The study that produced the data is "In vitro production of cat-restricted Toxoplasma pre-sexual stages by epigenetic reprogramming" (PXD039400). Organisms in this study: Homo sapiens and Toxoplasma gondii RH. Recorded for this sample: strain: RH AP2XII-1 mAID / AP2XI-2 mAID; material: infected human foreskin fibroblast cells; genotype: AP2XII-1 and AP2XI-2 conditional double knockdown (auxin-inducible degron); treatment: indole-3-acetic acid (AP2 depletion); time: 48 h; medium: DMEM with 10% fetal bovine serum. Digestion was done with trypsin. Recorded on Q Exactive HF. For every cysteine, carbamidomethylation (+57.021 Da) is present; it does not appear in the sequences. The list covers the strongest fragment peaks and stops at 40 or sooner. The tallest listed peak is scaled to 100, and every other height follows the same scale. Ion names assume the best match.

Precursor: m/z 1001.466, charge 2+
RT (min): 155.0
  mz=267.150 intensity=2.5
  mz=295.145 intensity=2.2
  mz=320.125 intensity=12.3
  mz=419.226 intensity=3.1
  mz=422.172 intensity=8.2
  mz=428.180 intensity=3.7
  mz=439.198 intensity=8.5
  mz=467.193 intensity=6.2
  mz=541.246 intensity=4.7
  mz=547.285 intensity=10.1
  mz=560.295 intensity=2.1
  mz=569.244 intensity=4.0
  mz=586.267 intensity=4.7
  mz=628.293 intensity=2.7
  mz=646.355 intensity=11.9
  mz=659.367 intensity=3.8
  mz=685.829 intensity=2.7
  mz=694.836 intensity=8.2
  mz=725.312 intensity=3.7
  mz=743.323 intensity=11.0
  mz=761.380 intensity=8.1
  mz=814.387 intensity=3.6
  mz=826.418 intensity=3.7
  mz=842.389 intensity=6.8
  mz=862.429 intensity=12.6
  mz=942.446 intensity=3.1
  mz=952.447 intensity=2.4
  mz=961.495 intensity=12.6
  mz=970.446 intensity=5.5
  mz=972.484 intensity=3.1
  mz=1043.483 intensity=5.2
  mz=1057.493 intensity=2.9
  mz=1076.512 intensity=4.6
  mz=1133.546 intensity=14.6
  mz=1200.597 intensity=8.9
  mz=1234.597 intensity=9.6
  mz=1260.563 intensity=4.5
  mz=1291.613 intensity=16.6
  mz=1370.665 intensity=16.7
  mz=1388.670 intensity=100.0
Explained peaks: 419.226 = y4, 547.285 = y6 +GA, 646.355 = y7 +V, 761.380 = y8 +D, 862.429 = y9 +T, 961.495 = y10 +V, 1133.546 = y12 +GD, 1234.597 = y13 +T, 1291.613 = y14 +G, 1388.670 = y15 +P, 694.836 = y15 2+, 320.125 = b3 +FGD, 467.193 = b4 +F, 1370.665 = y15-H2O, 685.829 = y15-H2O 2+, 439.198 = a4, 267.150 = internal FF-CO, 295.145 = internal FF, 428.180 = internal PGTGD
Shortlist:
1) FGDFFPGTGDVTDVGASQGK (0.99)
Share of listed intensity explained: 73%
Bond coverage: 12 of 19
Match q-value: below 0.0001
From protein: Histone deacetylase (BN1205_068190, A0A0F7V6N9)
Taxon: Toxoplasma gondii
Precursor neutral mass: 2000.917 Da
Order taken from the database: F1-D3, G9-D10, G15-A16, S17-K20